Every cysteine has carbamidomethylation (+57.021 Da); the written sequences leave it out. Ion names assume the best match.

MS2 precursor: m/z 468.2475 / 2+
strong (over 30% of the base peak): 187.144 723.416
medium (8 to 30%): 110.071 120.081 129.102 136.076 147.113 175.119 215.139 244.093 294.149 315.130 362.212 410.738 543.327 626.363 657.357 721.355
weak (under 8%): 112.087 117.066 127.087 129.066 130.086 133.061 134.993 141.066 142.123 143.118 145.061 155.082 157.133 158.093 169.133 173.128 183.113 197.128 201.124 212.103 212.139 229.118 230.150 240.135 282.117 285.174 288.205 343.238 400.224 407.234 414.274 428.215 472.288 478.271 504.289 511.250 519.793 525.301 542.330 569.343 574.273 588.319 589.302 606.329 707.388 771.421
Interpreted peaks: y1 147.113; y2 294.149; y3 407.234; y4 478.271; y5 606.329; y6 721.355; b2 215.139; y1-H2O 129.102; y1-NH3 130.086; y2-CH4SO 230.150; y4-CH4SO 414.274; y5-CH4SO 542.330; y5-NH3 589.302; y6-CH4SO 657.357; b2-H2O 197.128; b5-H2O 511.250; a2 187.144; int DQA 315.130; int LDQA 428.215
Proposed peptide: TLDQAIM(+15.99)K (confident)
Modified residues: oxidation on M7 | Formula: C39H70N10O14S | Calculated mass: 934.4794 Da | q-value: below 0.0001 | Residues the ladder does not order: T1-L2

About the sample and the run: Sample: Homo sapiens. The sample: material: integrin adhesion complexes from keratinocytes; time: 72 h culture; extract: DTBP-crosslinked integrin adhesion complex isolation, in-gel trypsin digestion. The protease here was trypsin. The measurements were made on Q Exactive HF.